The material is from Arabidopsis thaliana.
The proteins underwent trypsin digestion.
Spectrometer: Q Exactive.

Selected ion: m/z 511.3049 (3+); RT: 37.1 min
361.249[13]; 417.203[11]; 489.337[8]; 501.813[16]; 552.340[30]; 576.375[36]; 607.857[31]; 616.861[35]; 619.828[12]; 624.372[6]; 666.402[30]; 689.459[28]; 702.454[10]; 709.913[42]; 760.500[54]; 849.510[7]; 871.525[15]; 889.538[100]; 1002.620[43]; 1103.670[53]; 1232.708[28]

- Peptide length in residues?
  14 residues in total.

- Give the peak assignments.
  361.249,y3
489.337,y4
576.375,y5
689.459,y6
760.500,y7
889.538,y8
1002.620,y9
501.813,y9(2+)
1103.670,y10
552.340,y10(2+)
1232.708,y11
616.861,y11(2+)
666.402,y12(2+)
709.913,y13(2+)
871.525,y8-H2O
607.857,y11-H2O(2+)
417.203,int(SVET)

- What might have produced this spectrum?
  LSVETLEALSKLTK (confident, 99%)